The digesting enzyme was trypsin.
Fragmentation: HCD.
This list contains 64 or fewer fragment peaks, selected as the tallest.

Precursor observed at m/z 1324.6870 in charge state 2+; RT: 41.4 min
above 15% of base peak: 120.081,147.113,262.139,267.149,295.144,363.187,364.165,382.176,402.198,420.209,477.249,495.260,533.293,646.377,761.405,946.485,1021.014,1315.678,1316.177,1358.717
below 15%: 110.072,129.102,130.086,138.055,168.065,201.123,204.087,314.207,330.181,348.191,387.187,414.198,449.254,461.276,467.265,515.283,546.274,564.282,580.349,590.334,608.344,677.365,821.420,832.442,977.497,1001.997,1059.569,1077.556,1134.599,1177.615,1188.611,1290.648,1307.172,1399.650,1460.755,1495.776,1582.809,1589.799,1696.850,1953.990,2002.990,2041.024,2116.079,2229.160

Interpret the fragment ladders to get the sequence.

The neutral mass calculated from the precursor m/z 1324.6870 and charge 2+ is 2647.359 Da.

y ions, from the C-terminus, starting at water plus a proton (19.018):
y1 147.113: +128.095 = K
y2 262.139: +115.026 = D
y3 363.187: +101.048 = T
y4 420.209: +57.022 = G
y5 533.293: +113.084 = L/I
y6 646.377: +113.084 = L/I
y7 761.405: +115.028 = D
y8 832.442: +71.037 = A
y9 946.485: +114.043 = N
y10 1059.569: +113.084 = L/I
y11 1188.611: +129.042 = E
y13 1358.717: +170.106 = a gap that could be A + V, or G + L/I
y14 1495.776: +137.059 = H
y15 1582.809: +87.033 = S
y16 1696.850: +114.041 = N
y? 1953.990: +257.140 = a gap that could be E + K, or R + T
y? 2041.024: +87.034 = S
Last y ion to MH+: 607.34 = residues left unassigned

The b series goes from the N-terminus, and its starting value is a proton (1.007):
b2 295.144: +294.137 = possibly F + F
b3 382.176: +87.032 = S
b4 495.260: +113.084 = L/I
b5 608.344: +113.084 = L/I
b? 1290.648: +682.304 = residues left unassigned
b? 1460.755: +170.107 = a gap that could be A + V, or G + L/I
b? 1589.799: +129.044 = E
b? 2002.990: +413.191 = residues left unassigned
b? 2116.079: +113.089 = L/I
b? 2229.160: +113.081 = L/I

What the steps support is <294.137>SLLS<257.140>NSH<170.107>ELNADLLGTDK; they leave the rest open. Each L may be isoleucine.

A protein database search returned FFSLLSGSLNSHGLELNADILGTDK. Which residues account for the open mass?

294.137: FF, 294.137 by calculation
257.140: GSL, 257.138 by calculation
170.107: GL, 170.106 by calculation
Its calculated mass is 2647.349 Da, and the precursor gives 2647.359.

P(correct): 0.99
What each peak is:
110.072 → immonium H
120.081 → immonium F
129.102 → y1-H2O
130.086 → y1-NH3
147.113 → y1
201.123 → int. SL
262.139 → y2
267.149 → a2
295.144 → b2
314.207 → int. SLL
330.181 → int. FSL-H2O
348.191 → int. FSL
363.187 → y3
364.165 → b3-H2O
382.176 → b3
387.187 → int. LGTD
402.198 → y4-H2O
414.198 → int. LNAD
420.209 → y4
461.276 → int. FSLL
467.265 → a4
477.249 → b4-H2O
495.260 → b4
515.283 → y5-H2O
533.293 → y5
580.349 → a5
590.334 → b5-H2O
608.344 → b5
646.377 → y6
677.365 → b6-H2O
761.405 → y7
821.420 → b8-H2O
832.442 → y8
946.485 → y9
977.497 → y19++
1001.997 → b19++
1021.014 → y20++
1059.569 → y10
1077.556 → y21++
1177.615 → y23++
1188.611 → y11
1290.648 → b12
1315.678 → parent-H2O++
1316.177 → parent-NH3++
1358.717 → y13
1460.755 → b14
1495.776 → y14
1582.809 → y15
1589.799 → b15
1696.850 → y16
1953.990 → y19
2002.990 → b19
2041.024 → y20
2116.079 → b20
2229.160 → b21